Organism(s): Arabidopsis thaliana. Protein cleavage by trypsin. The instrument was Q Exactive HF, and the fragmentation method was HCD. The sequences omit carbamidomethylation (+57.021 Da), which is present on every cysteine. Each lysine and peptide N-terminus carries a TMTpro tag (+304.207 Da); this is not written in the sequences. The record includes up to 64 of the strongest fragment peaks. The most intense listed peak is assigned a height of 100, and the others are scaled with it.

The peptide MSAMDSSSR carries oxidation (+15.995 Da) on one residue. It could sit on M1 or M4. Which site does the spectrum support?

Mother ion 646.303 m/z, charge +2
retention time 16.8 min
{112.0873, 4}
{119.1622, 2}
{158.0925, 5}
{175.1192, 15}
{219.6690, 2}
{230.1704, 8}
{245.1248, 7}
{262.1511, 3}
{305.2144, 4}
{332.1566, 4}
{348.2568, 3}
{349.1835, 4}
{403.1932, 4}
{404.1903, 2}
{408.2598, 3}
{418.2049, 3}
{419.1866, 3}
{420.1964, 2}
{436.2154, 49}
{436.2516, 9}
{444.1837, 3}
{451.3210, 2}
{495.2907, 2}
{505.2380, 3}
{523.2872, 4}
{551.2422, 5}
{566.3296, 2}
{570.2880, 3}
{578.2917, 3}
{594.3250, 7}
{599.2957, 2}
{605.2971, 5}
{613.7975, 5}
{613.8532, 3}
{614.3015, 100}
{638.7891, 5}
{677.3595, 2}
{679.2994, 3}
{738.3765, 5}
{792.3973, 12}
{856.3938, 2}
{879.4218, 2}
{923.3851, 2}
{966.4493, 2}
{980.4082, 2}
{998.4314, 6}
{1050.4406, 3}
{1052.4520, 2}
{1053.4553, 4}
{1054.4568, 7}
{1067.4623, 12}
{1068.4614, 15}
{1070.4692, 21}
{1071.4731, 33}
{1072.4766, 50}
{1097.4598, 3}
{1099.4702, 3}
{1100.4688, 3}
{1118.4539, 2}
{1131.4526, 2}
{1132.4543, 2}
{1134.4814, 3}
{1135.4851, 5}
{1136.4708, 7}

Site = M4; peptide = MSAM[Oxidation]DSSSR. A fit to b1 at 436.2516, b2 at 523.2872 and b3 at 594.3250 is obtained with M4 and not with M1.

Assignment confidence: 99%
Marked peaks: 614.3015 p-CH4SO^2+, 436.2154 y4, 175.1192 y1, 436.2516 b1, 245.1248 y2-NH3, 594.3250 b3, 158.0925 y1-NH3, 551.2422 y5, 305.2144 cleaved tag, 523.2872 b2, 349.1835 y3, 332.1566 y3-NH3, 112.0873 imm R-NH3, 1100.4688 b8-H2O M+1, 262.1511 y2, 408.2598 a1, 418.2049 y4-H2O, 1099.4702 b8-H2O, 419.1866 y4-NH3, 677.3595 b4-CH4SO, 856.3938 b5, 495.2907 a2, 879.4218 b6-CH4SO, 566.3296 a3, 966.4493 b7-CH4SO